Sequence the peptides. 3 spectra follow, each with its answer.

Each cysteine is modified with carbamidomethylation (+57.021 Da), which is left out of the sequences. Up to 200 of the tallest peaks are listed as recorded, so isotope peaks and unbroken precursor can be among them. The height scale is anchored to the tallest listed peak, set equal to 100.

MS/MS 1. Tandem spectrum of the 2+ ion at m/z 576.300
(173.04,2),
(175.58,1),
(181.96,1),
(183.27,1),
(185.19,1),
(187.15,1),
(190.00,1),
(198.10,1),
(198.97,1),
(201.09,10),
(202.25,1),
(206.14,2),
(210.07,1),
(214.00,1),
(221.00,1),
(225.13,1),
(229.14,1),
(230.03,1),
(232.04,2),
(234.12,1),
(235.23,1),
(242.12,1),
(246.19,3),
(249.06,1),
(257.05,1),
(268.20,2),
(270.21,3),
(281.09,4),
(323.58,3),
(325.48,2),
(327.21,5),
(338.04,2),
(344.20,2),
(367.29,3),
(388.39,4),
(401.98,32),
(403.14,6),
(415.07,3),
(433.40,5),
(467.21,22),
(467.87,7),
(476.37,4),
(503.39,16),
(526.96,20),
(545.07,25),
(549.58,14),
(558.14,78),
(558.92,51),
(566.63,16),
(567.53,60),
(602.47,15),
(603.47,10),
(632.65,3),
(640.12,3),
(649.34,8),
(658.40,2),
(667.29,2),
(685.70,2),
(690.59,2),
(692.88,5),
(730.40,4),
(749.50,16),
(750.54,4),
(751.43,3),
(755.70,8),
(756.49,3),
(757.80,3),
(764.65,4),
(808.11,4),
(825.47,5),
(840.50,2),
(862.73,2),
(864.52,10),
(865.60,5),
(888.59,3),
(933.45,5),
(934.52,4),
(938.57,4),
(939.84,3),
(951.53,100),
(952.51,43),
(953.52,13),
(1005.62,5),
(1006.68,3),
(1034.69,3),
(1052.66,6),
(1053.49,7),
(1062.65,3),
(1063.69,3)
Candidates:
  VTSDFVDAAVK | 0.99
Peak labels:
* 246.19 = y2
* 388.39 = y4
* 503.39 = y5
* 602.47 = y6
* 749.50 = y7
* 864.52 = y8
* 951.53 = y9
* 1052.66 = y10
* 526.96 = y10++
* 201.09 = b2
* 649.34 = b6
* 1005.62 = b10
* 933.45 = y9-H2O
* 467.21 = y9-H2O++
* 1034.69 = y10-H2O
* 270.21 = b3-H2O
* 888.59 = b9-H2O
* 567.53 = prec-H2O++
* 750.54 = y7 isotope
* 865.60 = y8 isotope
* 952.51 = y9 isotope
* 1006.68 = b10 isotope

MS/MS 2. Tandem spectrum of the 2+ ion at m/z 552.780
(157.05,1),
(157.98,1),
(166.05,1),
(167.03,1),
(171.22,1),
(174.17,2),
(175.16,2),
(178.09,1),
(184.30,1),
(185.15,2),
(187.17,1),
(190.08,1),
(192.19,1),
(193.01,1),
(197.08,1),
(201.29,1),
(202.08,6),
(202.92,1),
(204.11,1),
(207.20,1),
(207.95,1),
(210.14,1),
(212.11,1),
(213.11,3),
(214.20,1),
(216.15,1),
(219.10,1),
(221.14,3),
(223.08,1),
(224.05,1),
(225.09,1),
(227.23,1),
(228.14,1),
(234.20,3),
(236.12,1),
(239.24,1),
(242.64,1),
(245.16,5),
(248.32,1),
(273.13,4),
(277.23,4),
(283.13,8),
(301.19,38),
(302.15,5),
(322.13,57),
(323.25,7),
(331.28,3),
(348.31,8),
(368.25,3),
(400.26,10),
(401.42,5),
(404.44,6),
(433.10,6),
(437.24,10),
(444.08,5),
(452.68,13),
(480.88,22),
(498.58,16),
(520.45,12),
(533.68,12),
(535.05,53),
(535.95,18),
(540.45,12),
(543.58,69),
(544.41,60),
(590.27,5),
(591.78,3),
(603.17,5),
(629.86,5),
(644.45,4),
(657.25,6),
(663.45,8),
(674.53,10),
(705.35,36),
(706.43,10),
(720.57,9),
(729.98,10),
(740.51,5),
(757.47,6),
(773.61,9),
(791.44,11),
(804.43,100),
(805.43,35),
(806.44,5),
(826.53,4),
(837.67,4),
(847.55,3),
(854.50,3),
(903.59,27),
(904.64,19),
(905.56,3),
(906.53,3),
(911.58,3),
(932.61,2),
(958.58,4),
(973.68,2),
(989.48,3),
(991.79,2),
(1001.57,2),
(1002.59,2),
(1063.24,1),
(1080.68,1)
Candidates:
  NSVVDELNSK | 0.99
Peak labels:
* 234.20 = y2
* 348.31 = y3
* 590.27 = y5
* 705.35 = y6
* 804.43 = y7
* 903.59 = y8
* 452.68 = y8++
* 202.08 = b2
* 301.19 = b3
* 400.26 = b4
* 644.45 = b6
* 757.47 = b7
* 958.58 = b9
* 331.28 = y3-NH3
* 185.15 = b2-NH3
* 283.13 = b3-H2O
* 854.50 = b8-NH3
* 174.17 = a2
* 273.13 = a3
* 543.58 = prec-H2O++
* 706.43 = y6 isotope
* 805.43 = y7 isotope
* 904.64 = y8 isotope

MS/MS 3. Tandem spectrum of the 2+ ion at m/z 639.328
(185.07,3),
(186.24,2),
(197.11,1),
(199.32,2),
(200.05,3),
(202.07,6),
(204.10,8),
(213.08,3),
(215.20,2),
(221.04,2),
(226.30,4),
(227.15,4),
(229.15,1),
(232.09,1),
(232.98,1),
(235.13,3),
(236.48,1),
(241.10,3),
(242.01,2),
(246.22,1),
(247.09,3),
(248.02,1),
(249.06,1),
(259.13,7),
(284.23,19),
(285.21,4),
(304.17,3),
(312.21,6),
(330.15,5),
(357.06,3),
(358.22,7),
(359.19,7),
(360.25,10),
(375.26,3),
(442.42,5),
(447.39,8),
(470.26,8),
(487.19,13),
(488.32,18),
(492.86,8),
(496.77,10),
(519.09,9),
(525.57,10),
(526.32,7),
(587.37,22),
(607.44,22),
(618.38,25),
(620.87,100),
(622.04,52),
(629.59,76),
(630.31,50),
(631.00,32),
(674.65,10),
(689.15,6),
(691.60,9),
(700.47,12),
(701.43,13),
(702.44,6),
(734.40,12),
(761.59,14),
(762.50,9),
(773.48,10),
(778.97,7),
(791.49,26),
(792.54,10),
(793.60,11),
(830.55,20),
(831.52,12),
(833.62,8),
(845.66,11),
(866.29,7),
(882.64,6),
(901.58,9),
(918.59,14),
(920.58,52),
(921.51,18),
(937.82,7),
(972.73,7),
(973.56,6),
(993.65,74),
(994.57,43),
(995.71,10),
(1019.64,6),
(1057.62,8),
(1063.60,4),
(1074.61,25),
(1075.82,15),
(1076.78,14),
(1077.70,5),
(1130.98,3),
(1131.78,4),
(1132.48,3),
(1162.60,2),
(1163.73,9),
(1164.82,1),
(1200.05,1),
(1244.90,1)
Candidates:
  NSGVEGFVQGVGK | 0.99
Peak labels:
* 204.10 = y2
* 360.25 = y4
* 488.32 = y5
* 587.37 = y6
* 734.40 = y7
* 791.49 = y8
* 920.58 = y9
* 1019.64 = y10
* 1163.73 = y12
* 202.07 = b2
* 259.13 = b3
* 358.22 = b4
* 487.19 = b5
* 918.59 = b9
* 1074.61 = b11
* 185.07 = b2-NH3
* 241.10 = b3-H2O
* 470.26 = b5-NH3
* 526.32 = b6-H2O
* 1057.62 = b11-NH3
* 330.15 = a4
* 773.48 = b8-NH3 or y8-H2O
* 630.31 = prec-H2O++
* 792.54 = y8 isotope
* 921.51 = y9 isotope
* 1164.82 = y12 isotope

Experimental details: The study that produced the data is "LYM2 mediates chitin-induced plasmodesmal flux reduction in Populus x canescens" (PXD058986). Sample from Populus tremula x Populus alba. The study asks whether poplar LYM2 paralogs and PcLYM2-2 splice variants are made as proteins and bind chitin. Leaf protein extracts of soil-grown grey poplar were enriched on chitin magnetic beads, and the pull-downs were separated by SDS-PAGE, digested in-gel and analysed by LC-MS/MS; there is no control group. Sample details: strain: INRA 717-1B4; material: leaf; extract: chitin bead affinity pull-down, SDS-PAGE gel slice in-gel tryptic digest. enzyme=trypsin. Tandem mass spectra were obtained on LTQ Orbitrap Velos. The fragment scans are low resolution (about ±0.5 m/z).